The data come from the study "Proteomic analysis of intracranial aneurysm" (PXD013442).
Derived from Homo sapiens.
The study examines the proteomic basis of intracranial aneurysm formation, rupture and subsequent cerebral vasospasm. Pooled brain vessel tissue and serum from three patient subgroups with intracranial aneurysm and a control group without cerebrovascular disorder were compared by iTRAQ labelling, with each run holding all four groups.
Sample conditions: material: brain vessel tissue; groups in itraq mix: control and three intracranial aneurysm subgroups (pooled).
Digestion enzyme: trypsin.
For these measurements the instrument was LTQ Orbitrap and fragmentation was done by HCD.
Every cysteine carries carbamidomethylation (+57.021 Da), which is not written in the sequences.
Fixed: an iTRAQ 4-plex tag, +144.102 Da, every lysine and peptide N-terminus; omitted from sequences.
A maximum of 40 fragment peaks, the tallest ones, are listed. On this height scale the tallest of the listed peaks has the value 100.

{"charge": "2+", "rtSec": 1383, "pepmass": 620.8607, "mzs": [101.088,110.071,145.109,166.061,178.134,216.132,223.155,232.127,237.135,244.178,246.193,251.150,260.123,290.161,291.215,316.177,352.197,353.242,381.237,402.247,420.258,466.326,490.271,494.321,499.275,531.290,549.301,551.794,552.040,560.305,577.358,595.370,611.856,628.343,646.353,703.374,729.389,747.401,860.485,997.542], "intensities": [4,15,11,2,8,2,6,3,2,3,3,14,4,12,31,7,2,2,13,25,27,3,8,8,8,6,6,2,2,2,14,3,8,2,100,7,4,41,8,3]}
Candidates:
- VHLTPEEK [secure]
Modified residues: only the fixed ones
Elemental formula: C50[13C]6H93N13[15N]2O16
Monoisotopic mass: 1239.7067 Da
Precursor mass error: +0.1 ppm
Matched intensity: 86%
Bond coverage: 7 of 7
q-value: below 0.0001
Neutral mass: 1239.707 Da
Order not shown by the fragments: none
Assignments:
- y1 +K, 291.215
- y2 +E, 420.258
- y3 +E, 549.301
- y4 +P, 646.353
- y5 +T, 747.401
- y6 +L, 860.485
- y7 +H, 997.542
- y7(2+), 499.275
- b1 +V, 244.178
- b2 +H, 381.237
- b3 +L, 494.321
- b4 +T, 595.370
- y2-H2O, 402.247
- y3-H2O, 531.290
- y4-H2O, 628.343
- y5-H2O, 729.389
- y7-H2O(2+), 490.271
- b4-H2O, 577.358
- a2, 353.242
- a3, 466.326
- parent-H2O(2+), 611.856
- HL-CO internal, 223.155
- HL internal, 251.150
- HLT internal, 352.197
- imm(H), 110.071
- cleaved tag, 145.109